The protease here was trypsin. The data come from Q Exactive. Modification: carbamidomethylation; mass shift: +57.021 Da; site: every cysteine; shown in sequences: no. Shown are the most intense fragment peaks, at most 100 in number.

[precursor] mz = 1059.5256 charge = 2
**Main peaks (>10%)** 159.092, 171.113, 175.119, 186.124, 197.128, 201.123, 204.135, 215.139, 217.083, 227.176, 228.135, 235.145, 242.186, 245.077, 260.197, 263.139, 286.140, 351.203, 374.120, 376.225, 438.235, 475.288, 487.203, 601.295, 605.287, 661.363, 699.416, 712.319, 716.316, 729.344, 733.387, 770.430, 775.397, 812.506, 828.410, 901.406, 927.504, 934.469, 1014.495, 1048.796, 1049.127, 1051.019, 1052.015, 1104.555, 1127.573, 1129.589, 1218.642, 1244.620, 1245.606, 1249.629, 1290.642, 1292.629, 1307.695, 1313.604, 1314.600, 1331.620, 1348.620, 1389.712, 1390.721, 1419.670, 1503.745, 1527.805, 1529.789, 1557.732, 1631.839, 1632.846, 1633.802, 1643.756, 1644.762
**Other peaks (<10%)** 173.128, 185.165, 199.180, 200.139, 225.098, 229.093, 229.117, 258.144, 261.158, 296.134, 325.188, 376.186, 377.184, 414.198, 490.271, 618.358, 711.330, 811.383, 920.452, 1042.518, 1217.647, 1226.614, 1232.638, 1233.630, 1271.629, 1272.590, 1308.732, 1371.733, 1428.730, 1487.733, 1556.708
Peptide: YVLVSHAPDSDSWWNTIK (prob. 99%)
Mods: none; Intensity explained: 20%; Cleavages seen: 10 of 17; Neutral mass: 2117.037 Da; Residues whose order the peaks leave open: Y1-V2, P8-D11, S12-W13, N15-T16, I17-K18
Peak assignments: 260.197 [y2] | 661.363 [y5] | 934.469 [y7] | 1348.620 [y11] | 1419.670 [y12] | 1556.708 [y13] | 263.139 [b2] | 376.225 [b3] | 475.288 [b4] | 770.430 [b7] | 729.344 [b13^2] | 1643.756 [b14] | 242.186 [y2-H2O] | 235.145 [a2] | 1051.019 [prec-NH3^2] | 159.092 [imm(W)] | 1644.762 [b14+i]